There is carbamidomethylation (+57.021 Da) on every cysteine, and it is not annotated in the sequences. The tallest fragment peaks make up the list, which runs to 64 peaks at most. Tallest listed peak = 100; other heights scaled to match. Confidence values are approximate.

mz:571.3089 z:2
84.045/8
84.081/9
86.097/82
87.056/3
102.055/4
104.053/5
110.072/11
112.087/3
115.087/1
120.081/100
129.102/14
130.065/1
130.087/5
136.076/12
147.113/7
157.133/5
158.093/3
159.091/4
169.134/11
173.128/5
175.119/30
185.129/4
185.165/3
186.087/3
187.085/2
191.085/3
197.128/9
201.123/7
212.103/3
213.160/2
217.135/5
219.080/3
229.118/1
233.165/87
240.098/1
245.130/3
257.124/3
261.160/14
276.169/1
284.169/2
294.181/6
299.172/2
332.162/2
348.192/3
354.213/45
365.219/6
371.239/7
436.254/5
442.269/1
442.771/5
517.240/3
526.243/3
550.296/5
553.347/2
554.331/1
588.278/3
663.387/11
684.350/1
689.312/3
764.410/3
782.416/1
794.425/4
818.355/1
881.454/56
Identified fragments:
imm. F: 120.081
a2: 233.165
imm. L/I: 86.097
y8: 881.454
b2: 261.160
y1-H2O: 129.102
y6: 663.387
imm. K-NH3: 84.081
y1: 147.113
int IS: 201.123
y2: 294.181
y3: 365.219
y1-NH3: 130.087
imm. M: 104.053
int IS-CO: 173.128
y4: 436.254
y5: 550.296
int ML-CO: 217.135
y7: 794.425
int NA-CO: 158.093
imm. N: 87.056
int SM-CO: 191.085
int ML: 245.130
b3: 348.192
int SM: 219.080
int NA: 186.087
int NAA: 257.124
int LNA: 299.172
int ISM: 332.162
y2-H2O: 276.169
Peptide matches:
- FISMLNAAFK (very strong)
Chemical formula: C54H84N12O13S
Error: +2.7 ppm
Matched intensity: 70%
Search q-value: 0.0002
Protein's organism: Nematostella vectensis
Measured neutral mass: 1140.603 Da
Residues the ladder does not order: F1-I2

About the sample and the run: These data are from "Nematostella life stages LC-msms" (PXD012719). The sample is from Nematostella vectensis. The peptides result from digestion with trypsin. Run on Q Exactive. Multiply charged fragments may be listed at their singly charged m/z, since the data were charge-deconvoluted.